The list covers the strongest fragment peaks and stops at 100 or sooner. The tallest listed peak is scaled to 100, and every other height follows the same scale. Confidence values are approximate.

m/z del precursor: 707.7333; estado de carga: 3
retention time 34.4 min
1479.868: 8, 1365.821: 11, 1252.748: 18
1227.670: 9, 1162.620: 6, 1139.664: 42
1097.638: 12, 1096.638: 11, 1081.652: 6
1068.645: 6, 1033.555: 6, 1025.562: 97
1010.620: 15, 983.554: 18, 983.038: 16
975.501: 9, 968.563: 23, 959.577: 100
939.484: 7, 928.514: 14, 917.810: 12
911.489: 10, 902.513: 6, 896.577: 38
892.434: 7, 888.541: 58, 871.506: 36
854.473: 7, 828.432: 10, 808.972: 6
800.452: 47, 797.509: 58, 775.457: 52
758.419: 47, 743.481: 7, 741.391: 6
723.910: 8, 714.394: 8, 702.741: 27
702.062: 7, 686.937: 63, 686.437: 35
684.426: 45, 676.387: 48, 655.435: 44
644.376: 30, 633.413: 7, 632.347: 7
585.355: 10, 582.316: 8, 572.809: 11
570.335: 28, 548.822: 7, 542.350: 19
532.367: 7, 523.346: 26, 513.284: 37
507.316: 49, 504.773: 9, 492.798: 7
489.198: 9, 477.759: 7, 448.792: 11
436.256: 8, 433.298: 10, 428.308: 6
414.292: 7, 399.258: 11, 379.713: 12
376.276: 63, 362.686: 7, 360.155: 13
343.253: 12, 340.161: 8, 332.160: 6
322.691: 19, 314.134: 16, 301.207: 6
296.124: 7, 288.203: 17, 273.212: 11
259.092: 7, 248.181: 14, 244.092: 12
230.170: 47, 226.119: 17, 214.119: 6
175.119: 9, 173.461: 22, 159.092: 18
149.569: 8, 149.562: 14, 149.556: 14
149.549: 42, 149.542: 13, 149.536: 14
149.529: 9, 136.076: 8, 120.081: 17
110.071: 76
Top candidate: (tmt)-ALFDVLAHPQNYFK(tmt)
Certainty: near certain, 99%
Chemical formula: C96[13C]8H155N21[15N]2O24; Precursor mass error: -2.1 ppm; Observed mass: 2120.178 Da
Peak assignments: 376.276 y1+ +K(tmt); 523.346 y2+ +F; 800.452 y4+ +NY; 928.514 y5+ +Q; 1025.562 y6+ +P; 513.284 y6++; 1162.620 y7+ +H; 301.207 b1+ +(tmt)-A; 414.292 b2+ +L; 676.387 b4+ +FD; 775.457 b5+ +V; 888.541 b6+ +L; 959.577 b7+ +A; 1096.638 b8+ +H; 548.822 b8++; 911.489 y5-NH3+; 504.773 y6-NH3++; 273.212 a1+; 1068.645 a8+; 702.062 p-NH3+++; 340.161 internal PQN; 110.071 immonium H; 120.081 immonium F; 136.076 immonium Y; 230.170 intact tag; 1097.638 b8+ 13C

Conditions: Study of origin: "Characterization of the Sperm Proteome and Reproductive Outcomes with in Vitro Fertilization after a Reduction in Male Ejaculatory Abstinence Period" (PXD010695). The sample originates from Homo sapiens. Experimental condition: material: sperm from semen; clinical group: normal. Digestion protease: trypsin. Spectra were recorded on Orbitrap Fusion using HCD fragmentation.